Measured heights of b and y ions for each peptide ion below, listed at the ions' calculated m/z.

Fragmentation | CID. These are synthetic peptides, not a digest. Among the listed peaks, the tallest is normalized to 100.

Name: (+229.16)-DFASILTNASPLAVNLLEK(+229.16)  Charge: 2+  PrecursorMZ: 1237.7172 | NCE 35
345.1971|2 "b1"
376.2757|13 "y1"
492.2656|19 "b2"
505.3183|16 "y2"
563.3027|28 "b3"
618.4024|17 "y3"
650.3347|59 "b4"
731.4865|14 "y4"
763.4188|73 "b5"
845.5294|58 "y5"
876.5028|80 "b6"
944.5978|31 "y6"
977.5505|43 "b7"
1015.6349|31 "y7"
1091.5934|44 "b8"
1128.7190|5 "y8"
1162.6306|89 "b9"
1225.7717|84 "y9"
1249.6626|46 "b10"
1312.8037|100 "y10"
1346.7153|1 "b11"
1383.8409|51 "y11"
1459.7994|19 "b12"
1497.8838|54 "y12"
1530.8365|19 "b13"
1598.9315|79 "y13"
1629.9049|30 "b14"
1712.0155|73 "y14"
1743.9479|7 "b15"
1825.0996|12 "y15"
1857.0320|8 "b16"
1912.1316|19 "y16"
1970.1160|10 "b17"
1983.1687|7 "y17"

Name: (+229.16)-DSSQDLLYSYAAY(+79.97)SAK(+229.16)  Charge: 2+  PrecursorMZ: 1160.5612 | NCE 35
345.1971|8 "b1"
376.2757|24 "y1"
432.2292|4 "b2"
447.3128|6 "y2"
519.2612|5 "b3"
534.3448|26 "y3"
585.2757|1 "y8^2"
647.3198|9 "b4"
666.8074|2 "y9^2"
762.3467|100 "b5"
777.3745|15 "y4"
848.4117|27 "y5"
875.4308|40 "b6"
901.4342|3 "y13^2"
919.4488|30 "y6"
944.9502|2 "y14^2"
988.5148|75 "b7"
1082.5121|34 "y7"
1151.5781|29 "b8"
1169.5441|26 "y8"
1238.6102|13 "b9"
1332.6074|48 "y9"
1401.6736|8 "b10"
1445.6915|19 "y10"
1472.7107|19 "b11"
1543.7478|12 "b12"
1558.7756|46 "y11"
1673.8025|8 "y12"
1786.7775|7 "b13"
1873.8094|2 "b14"
1888.8932|4 "y14"
1944.8466|6 "b15"
1975.9252|11 "y15"

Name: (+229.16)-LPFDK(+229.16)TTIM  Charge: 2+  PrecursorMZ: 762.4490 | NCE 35
343.2543|46 "b1"
440.3070|1 "b2"
530.3338|5 "b5^2"
580.8576|11 "b6^2"
587.3754|4 "b3"
591.3255|9 "y8^2"
631.3815|44 "b7^2"
687.9235|47 "b8^2"
702.4024|52 "b4"
822.4957|51 "y5"
937.5226|5 "y6"
1059.6603|1 "b5"
1084.5909|2 "y7"
1181.6438|100 "y8"

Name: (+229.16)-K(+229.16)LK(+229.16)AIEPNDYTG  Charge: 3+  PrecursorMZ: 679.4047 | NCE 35
529.3887|8 "b3^2"
564.9072|11 "b4^2"
587.4281|2 "b1"
621.4493|100 "b5^2"
666.2729|9 "y6"
685.9706|34 "b6^2"
791.5184|11 "b8^2"
795.3156|2 "y7"
849.0319|53 "b9^2"
930.5635|45 "b10^2"